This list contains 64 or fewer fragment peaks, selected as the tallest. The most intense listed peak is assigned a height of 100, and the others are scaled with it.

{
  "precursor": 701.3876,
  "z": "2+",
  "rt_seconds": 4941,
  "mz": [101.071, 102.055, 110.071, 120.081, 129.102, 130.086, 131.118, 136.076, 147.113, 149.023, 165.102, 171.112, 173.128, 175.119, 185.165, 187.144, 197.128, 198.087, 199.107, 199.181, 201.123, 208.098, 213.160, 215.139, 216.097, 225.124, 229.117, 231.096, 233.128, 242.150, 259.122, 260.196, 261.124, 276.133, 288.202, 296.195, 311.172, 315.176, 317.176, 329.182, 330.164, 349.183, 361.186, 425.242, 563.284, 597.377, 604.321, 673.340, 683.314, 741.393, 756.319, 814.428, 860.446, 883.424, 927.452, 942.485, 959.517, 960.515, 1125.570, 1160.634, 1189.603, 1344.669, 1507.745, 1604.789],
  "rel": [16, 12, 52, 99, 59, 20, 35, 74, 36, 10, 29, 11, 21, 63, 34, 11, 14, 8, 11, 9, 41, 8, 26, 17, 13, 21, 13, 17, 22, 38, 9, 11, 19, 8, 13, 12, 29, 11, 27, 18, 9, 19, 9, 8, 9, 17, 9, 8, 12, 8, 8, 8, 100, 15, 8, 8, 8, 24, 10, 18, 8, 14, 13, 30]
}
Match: IQSIFTDHTVIK
Confidence in the match: 0.99
Chemical formula: C64H104N16O19; Precursor error: -4.1 ppm; Share of listed intensity explained: 35%; Cleavages seen: 6 of 11; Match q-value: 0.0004; Source protein: Smp_014570.2 (G4VBU3); Protein positions: 143-154; Precursor neutral mass: 1400.761 Da
Ion assignments: 101.071 immonium Q; 110.071 immonium H; 120.081 immonium F; 129.102 y1-H2O; 130.086 y1-NH3; 147.113 y1; 225.124 b2-NH3; 242.150 b2; 260.196 y2; 311.172 b3-H2O; 329.182 b3; 425.242 b4-NH3; 563.284 b10-NH3^2; 597.377 y5; 960.515 y8; 1125.570 b10-NH3; 1160.634 y10

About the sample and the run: The sample was obtained from Schistosoma mansoni. Sample details: material: male posterior third (back end); time: adult, 45 days after mouse infection; sex: male. Digested with trypsin.